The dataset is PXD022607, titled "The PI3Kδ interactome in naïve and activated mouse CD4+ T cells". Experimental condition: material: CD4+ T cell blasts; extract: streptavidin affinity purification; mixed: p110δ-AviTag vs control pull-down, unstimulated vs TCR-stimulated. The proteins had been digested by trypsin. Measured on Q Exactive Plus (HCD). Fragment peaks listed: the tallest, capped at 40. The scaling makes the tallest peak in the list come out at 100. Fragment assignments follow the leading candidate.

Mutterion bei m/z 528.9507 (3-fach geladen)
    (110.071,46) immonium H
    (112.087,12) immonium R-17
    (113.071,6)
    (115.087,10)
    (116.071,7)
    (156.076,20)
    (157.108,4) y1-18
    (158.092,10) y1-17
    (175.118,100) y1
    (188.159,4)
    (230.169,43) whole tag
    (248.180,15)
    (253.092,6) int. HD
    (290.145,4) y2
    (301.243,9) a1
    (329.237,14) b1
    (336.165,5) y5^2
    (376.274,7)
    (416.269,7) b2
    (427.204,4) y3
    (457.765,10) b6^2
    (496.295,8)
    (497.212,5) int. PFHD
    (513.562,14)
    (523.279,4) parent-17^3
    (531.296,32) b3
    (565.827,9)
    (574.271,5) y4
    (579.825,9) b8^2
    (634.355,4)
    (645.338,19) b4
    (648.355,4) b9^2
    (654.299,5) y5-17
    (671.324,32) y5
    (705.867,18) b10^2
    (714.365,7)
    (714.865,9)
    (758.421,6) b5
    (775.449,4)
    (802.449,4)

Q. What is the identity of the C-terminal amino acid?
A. R, that is, arginine.

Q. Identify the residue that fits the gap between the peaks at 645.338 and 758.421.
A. The distance between the peaks is 113.083, which fits the residue mass of leucine or isoleucine (L/I), 113.084.

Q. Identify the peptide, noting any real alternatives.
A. (+229.16)-VSDNLRPFHDR
Confidence in the match: 99%

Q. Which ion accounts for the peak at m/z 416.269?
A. m/z 416.269 is due to b2, that is, the first 2 residues (VS), charge 1+.